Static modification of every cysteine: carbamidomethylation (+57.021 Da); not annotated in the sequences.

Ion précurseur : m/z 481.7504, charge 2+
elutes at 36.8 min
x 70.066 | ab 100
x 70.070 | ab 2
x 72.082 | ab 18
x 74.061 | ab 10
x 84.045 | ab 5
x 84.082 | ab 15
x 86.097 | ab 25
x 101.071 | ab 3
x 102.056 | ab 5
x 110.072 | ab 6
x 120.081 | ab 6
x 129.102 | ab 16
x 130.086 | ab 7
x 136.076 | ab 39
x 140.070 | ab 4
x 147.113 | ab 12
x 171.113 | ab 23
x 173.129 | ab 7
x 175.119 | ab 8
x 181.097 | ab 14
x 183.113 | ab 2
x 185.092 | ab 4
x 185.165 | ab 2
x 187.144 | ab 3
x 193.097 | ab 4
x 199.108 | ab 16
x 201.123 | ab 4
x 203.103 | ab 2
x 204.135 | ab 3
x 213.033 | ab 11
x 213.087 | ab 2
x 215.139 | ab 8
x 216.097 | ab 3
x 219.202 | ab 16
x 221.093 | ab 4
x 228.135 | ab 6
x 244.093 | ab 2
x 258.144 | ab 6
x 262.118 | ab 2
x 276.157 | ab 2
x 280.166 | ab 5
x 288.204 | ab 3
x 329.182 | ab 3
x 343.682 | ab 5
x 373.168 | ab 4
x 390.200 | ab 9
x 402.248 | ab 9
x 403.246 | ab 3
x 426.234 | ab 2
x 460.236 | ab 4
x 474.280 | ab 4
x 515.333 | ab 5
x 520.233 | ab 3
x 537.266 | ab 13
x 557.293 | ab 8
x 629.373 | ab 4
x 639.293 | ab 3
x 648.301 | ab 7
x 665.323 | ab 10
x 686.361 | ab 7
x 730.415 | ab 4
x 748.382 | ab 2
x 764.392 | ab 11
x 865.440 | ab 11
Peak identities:
* 147.113 = y1
* 276.157 = y2
* 390.200 = y3
* 537.266 = y4
* 665.323 = y5
* 764.392 = y6
* 865.440 = y7
* 199.108 = b2
* 426.234 = b4
* 129.102 = y1-H2O
* 130.086 = y1-NH3
* 258.144 = y2-H2O
* 373.168 = y3-NH3
* 648.301 = y5-NH3
* 181.097 = b2-H2O
* 280.166 = b3-H2O
* 171.113 = a2
* 173.129 = internal TV-CO
* 183.113 = internal TV-H2O
* 201.123 = internal TV
* 216.097 = internal NE-CO
* 228.135 = internal VQ
* 244.093 = internal NE
* 262.118 = internal FN
* 329.182 = internal TVQ
* 70.066 = immonium P
* 72.082 = immonium V
* 74.061 = immonium T
* 84.045 = immonium E-H2O
* 84.082 = immonium K-NH3
* 101.071 = immonium Q
* 102.056 = immonium E
* 120.081 = immonium F
Candidates:
1. PTVQFNEK (prob. 99%)
Calculated monoisotopic mass: 961.4869 Da; Precursor error: -0.7 ppm; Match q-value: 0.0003; Organism: Drosophila melanogaster; Stretches of unproven order: none

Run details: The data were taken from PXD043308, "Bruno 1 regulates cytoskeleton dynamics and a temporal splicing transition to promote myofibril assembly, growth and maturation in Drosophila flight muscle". Material from Drosophila melanogaster was analysed. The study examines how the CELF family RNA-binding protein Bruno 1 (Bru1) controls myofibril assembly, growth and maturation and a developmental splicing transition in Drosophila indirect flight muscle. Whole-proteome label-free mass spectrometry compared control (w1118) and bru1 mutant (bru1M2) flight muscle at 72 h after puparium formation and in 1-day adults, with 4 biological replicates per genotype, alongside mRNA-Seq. Recorded for this sample: material: flight muscle. The proteins were cleaved with trypsin. The peptide ions were fragmented by HCD; the mass spectrometer was Q Exactive HF.